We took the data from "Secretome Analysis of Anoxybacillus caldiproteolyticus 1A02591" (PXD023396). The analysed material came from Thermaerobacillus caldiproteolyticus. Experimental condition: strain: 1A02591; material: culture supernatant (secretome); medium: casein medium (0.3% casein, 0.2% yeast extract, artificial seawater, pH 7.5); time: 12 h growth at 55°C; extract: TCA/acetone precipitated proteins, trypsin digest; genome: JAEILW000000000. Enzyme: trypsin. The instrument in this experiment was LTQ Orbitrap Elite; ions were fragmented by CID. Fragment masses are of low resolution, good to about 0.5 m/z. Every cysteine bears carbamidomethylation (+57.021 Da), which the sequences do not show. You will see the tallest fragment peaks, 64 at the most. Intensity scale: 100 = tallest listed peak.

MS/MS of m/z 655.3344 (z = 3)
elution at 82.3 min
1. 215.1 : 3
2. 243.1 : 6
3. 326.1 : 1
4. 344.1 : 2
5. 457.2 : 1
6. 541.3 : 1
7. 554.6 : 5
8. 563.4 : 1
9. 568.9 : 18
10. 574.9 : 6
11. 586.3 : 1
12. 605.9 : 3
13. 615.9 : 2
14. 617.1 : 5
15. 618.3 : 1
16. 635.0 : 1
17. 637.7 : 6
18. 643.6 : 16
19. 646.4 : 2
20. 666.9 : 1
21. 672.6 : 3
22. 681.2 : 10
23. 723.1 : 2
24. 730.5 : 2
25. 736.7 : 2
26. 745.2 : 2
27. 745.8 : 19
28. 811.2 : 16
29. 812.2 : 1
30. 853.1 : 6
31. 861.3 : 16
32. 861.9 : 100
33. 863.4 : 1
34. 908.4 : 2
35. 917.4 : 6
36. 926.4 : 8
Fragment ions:
681.2,y11^2
745.8,y12^2
811.2,y13^2
861.9,y14^2
574.9,y14^3
926.4,y15^2
243.1,b2
344.1,b3
215.1,a2
Likeliest peptide: LETMEQFQQVIEQGKR
Match confidence: 90%
Mass error: -1.0 ppm | Explained intensity: 62% | Bonds covered: 5 of 15 | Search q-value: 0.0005 | Source protein: Bacillithiol system protein YtxJ (HNR31_000591, A0A7V9Z4G6) | Organism: Thermaerobacillus caldiproteolyticus | Observed mass: 1962.981 Da | Order taken from the database: Q6-R16